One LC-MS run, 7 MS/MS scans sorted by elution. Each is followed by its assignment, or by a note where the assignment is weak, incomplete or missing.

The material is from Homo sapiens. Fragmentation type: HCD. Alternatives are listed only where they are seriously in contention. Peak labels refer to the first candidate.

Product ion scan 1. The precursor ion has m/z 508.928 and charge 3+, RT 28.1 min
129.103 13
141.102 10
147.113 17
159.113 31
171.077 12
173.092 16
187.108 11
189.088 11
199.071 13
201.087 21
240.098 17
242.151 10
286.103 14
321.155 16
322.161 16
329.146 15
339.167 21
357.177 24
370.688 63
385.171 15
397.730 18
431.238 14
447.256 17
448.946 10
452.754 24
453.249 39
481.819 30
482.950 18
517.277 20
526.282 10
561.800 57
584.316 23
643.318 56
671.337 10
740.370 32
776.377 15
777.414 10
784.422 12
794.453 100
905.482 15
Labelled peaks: 147.113 (y1 +K); 447.256 (y4 +TAQ); 584.316 (y5 +H); 794.453 (y7 +PL); 397.730 (y7^2); 526.282 (y9^2 +Q(+0.98)Q); 561.800 (y10^2 +A); 129.103 (y1-18); 905.482 (y8-17); 452.754 (y8-18^2); 453.249 (y8-17^2); 517.277 (y9-18^2); 199.071 (b2-18); 286.103 (b3-18); 385.171 (b4-18); 189.088 (a2); 159.113 (SV-28 internal); 173.092 (TA internal); 187.108 (SV internal); 201.087 (AQ(+0.98) internal); 329.146 (AQ(+0.98)Q internal)
Assignment: ESSVAQ(+0.98)QPLHTAQK
Probability correct: 55%
Close rivals: ESSVAQQ(+0.98)PLHTAQK (confidence 30%)
Localization is not certain.
Protein: Glutamyl-tRNA(Gln) amidotransferase subunit B, mitochondrial (GATB, O75879); Observed mass: 1523.762 Da

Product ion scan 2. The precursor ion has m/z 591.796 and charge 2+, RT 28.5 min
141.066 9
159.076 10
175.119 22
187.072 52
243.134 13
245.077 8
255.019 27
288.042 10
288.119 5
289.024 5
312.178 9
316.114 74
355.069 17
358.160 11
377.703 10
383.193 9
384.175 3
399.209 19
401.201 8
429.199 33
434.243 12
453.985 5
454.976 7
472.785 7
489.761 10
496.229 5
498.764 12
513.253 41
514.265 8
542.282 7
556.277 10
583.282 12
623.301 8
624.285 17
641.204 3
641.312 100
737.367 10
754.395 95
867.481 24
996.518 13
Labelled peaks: 175.119 (y1 +R); 312.178 (y2 +H); 399.209 (y3 +S); 513.253 (y4 +N); 641.312 (y5 +Q); 754.395 (y6 +L); 377.703 (y6^2); 867.481 (y7 +L); 434.243 (y7^2); 996.518 (y8 +E); 498.764 (y8^2); 556.277 (y9^2 +D); 187.072 (b2 +AD); 316.114 (b3 +E); 429.199 (b4 +L); 542.282 (b5 +L); 496.229 (y4-17); 623.301 (y5-18); 624.285 (y5-17); 737.367 (y6-17); 489.761 (y8-18^2); 159.076 (a2); 288.119 (a3); 401.201 (a4); 583.282 (precursor-17^2); 243.134 (EL internal); 245.077 (DE internal); 358.160 (DEL internal)
Assignment: ADELLQNSHR
Probability correct: 99%
Close rivals: nothing close
Elemental formula: C48H79N17O18; Monoisotopic mass: 1181.5789 Da; Protein: Glutamyl-tRNA(Gln) amidotransferase subunit C, mitochondrial (GATC, O43716); Observed mass: 1181.577 Da

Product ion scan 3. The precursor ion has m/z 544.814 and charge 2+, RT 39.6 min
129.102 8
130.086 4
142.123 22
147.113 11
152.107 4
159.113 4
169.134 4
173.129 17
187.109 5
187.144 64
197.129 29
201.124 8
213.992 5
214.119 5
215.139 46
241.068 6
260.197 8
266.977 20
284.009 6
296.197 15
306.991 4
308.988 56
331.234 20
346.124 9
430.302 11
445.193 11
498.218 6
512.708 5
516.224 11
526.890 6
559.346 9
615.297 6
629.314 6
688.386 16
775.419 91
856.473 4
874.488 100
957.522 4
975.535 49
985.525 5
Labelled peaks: 147.113 (y1 +K); 260.197 (y2 +L); 331.234 (y3 +A); 430.302 (y4 +V); 559.346 (y5 +E); 688.386 (y6 +E); 775.419 (y7 +S); 874.488 (y8 +V); 975.535 (y9 +T); 215.139 (b2 +IT); 129.102 (y1-18); 130.086 (y1-17); 856.473 (y8-18); 957.522 (y9-18); 197.129 (b2-18); 296.197 (b3-18); 187.144 (a2); 159.113 (VS-28 internal); 173.129 (TV-28 internal); 187.109 (VS internal); 201.124 (TV internal); 346.124 (SEE internal); 445.193 (VSEE internal)
Assignment: ITVSEEVALK
Probability correct: 99%
Close rivals: nothing close
Elemental formula: C48H85N11O17; Monoisotopic mass: 1087.6125 Da; Protein: Glutamyl-tRNA(Gln) amidotransferase subunit A, mitochondrial (QRSL1, Q9H0R6); Observed mass: 1087.613 Da

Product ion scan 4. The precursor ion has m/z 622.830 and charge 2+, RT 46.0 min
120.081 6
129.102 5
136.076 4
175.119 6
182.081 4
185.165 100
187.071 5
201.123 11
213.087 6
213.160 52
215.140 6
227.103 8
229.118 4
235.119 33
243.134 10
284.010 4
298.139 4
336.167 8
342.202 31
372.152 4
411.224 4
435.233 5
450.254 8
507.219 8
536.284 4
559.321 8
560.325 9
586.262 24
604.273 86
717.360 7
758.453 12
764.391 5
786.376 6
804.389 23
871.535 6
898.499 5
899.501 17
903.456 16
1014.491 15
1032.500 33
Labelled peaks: 182.081 (y1 +Y); 507.219 (y4 +HTS); 604.273 (y5 +P); 717.360 (y6 +L); 804.389 (y7 +S); 903.456 (y8 +V); 1032.500 (y9 +E); 213.160 (b2 +VI); 342.202 (b3 +E); 586.262 (y5-18); 786.376 (y7-18); 1014.491 (y9-18); 185.165 (a2); 201.123 (SL internal); 215.140 (IE-28 internal); 229.118 (EV internal); 235.119 (PH internal); 243.134 (IE internal); 336.167 (PHT internal); 435.233 (SLPH internal); 136.076 (Y immonium)
Assignment: VIEVSLPHTSY
Probability correct: 99%
Close rivals: nothing close
Elemental formula: C57H89N13O18; Monoisotopic mass: 1243.6449 Da; Protein: Glutamyl-tRNA(Gln) amidotransferase subunit A, mitochondrial (QRSL1, Q9H0R6); Observed mass: 1243.645 Da

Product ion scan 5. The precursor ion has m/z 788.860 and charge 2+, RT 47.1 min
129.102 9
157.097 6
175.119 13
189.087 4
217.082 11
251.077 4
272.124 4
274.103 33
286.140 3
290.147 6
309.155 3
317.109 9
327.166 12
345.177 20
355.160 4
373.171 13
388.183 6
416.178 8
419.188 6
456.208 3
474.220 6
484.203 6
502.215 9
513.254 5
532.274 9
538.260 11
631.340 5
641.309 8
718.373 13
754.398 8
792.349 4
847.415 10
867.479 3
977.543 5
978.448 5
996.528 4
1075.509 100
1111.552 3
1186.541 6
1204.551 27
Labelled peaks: 175.119 (y1 +R); 290.147 (y2 +D); 419.188 (y3 +E); 532.274 (y4 +L); 631.340 (y5 +V); 718.373 (y6 +S); 847.415 (y7 +E); 978.448 (y8 +M); 1075.509 (y9 +P); 538.260 (y9^2); 1204.551 (y10 +E); 217.082 (b2 +TD); 274.103 (b3 +G); 373.171 (b4 +V); 502.215 (b5 +E); 1186.541 (y10-18); 355.160 (b4-18); 484.203 (b5-18); 189.087 (a2); 345.177 (a4); 474.220 (a5); 129.102 (GV-28 internal); 157.097 (GV internal); 272.124 (DGV internal); 286.140 (GVE internal)
Assignment: TDGVEPMESVLEDR
Probability correct: 99%
Close rivals: nothing close
Elemental formula: C64H105N17O27S; Monoisotopic mass: 1575.7087 Da; Protein: Glutamyl-tRNA(Gln) amidotransferase subunit C, mitochondrial (GATC, O43716); Observed mass: 1575.705 Da

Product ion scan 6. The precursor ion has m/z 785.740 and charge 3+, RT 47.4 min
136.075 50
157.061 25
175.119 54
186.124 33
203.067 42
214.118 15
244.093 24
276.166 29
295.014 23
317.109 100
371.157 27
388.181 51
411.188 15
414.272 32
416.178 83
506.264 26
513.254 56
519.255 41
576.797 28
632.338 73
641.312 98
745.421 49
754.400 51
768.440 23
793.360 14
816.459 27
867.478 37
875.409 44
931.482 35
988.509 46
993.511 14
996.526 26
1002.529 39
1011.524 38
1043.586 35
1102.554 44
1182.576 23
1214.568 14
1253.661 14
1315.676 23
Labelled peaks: 175.119 (y1 +R); 276.166 (y2 +T); 519.255 (y4 +NE); 632.338 (y5 +L); 745.421 (y6 +I); 931.482 (y8 +GE); 988.509 (y9 +G); 1102.554 (y10 +N); 768.440 (b6); 1011.524 (b8 +NE); 506.264 (b8^2); 1253.661 (b10 +LE); 388.181 (y3-17); 1214.568 (y11-17); 993.511 (b8-18); 244.093 (GGE internal)
Assignment: EIQRQINELENGGEILNETR
Probability correct: 90%
Close rivals: nothing close
Elemental formula: C97H163N31O37; Monoisotopic mass: 2354.1826 Da; Protein: Glutamyl-tRNA(Gln) amidotransferase subunit B, mitochondrial (GATB, O75879); Observed mass: 2354.198 Da

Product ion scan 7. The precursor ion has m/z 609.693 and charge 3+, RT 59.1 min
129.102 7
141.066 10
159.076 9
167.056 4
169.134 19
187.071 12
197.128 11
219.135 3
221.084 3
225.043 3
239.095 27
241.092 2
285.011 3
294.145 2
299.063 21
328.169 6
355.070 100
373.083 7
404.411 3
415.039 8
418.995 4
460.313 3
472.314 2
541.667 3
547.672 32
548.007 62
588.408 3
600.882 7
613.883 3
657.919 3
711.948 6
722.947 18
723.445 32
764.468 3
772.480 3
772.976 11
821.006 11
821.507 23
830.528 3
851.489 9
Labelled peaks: 219.135 (y2 +SL); 460.313 (y4 +KL); 588.408 (y5 +K); 830.528 (y7 +LE); 472.314 (y8^2 +I); 600.882 (y10^2 +KE); 722.947 (y12^2 +MI); 772.480 (y13^2 +V); 821.006 (y14^2 +P); 547.672 (y14^3); 187.071 (b2 +AD); 159.076 (a2); 548.007 (y14^3 isotope)
Assignment: ADPVMIKEILEKKLSL
Probability correct: 90%
Close rivals: nothing close
Elemental formula: C83H147N19O24S; Monoisotopic mass: 1826.0587 Da; Protein: Glutamyl-tRNA(Gln) amidotransferase subunit B, mitochondrial (GATB, O75879); Observed mass: 1826.057 Da